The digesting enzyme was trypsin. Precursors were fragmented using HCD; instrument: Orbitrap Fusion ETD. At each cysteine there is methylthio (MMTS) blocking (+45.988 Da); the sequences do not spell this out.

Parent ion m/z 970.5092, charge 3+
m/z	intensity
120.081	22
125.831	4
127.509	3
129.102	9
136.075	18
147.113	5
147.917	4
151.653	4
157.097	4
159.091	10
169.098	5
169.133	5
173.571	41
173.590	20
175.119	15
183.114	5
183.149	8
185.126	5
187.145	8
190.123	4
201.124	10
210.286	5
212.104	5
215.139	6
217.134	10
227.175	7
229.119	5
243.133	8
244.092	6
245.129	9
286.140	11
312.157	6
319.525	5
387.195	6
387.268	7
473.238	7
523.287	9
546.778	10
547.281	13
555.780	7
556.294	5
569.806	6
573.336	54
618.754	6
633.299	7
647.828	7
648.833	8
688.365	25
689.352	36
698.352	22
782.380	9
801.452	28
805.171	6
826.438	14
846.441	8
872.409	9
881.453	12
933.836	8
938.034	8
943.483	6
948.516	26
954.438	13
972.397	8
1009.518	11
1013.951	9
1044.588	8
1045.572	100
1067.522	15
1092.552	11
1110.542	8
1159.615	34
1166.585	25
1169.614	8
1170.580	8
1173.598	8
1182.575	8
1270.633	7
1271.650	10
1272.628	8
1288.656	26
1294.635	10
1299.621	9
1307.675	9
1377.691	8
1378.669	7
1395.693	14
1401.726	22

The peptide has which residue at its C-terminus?
Arginine, R.

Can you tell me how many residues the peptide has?
26 residues long.

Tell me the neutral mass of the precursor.
2908.506 Da; that is (m/z − 1.00728) times 3.

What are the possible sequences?
LGDPAEYAHLVQTIIENPFLN(+0.98)GEVIR
Confidence: 99%
Other candidates: none in contention

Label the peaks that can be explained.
{"y1": 175.119, "y3": 387.268, "y5": 573.336, "y6": 688.365, "y7": 801.452, "y8": 948.516, "y9": 1045.572, "y9++": 523.287, "y10": 1159.615, "y11": 1288.656, "y12": 1401.726, "b3": 286.140, "b9": 954.438, "b10": 1067.522, "b11": 1166.585, "b12": 1294.635, "b12++": 647.828, "b13": 1395.693, "b13++": 698.352, "y11-H2O": 1270.633, "b13-H2O": 1377.691, "b13-NH3": 1378.669, "b13-H2O++": 689.352, "internal-PA": 169.098, "internal-TI-CO": 187.145, "internal-LN(+0.98)-CO": 201.124, "internal-NP": 212.104, "internal-TI": 215.139, "internal-PF-CO": 217.134, "internal-II": 227.175, "internal-LN(+0.98)": 229.119, "internal-IE": 243.133, "internal-EN": 244.092, "internal-PF": 245.129, "internal-PFLN(+0.98)": 473.238, "immonium F": 120.081, "immonium Y": 136.075}

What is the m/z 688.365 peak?
That's y6 at m/z 688.365, in other words the last 6 residues (NGEVIR), charge 1+.

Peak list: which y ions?
y1, y3, y5, y6, y7, y8, y9, y10, y11 and y12.

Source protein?
3-hydroxyacyl-CoA dehydrogenase type-2 (Hsd17b10, O08756), residues 227 to 252.

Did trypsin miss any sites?
None.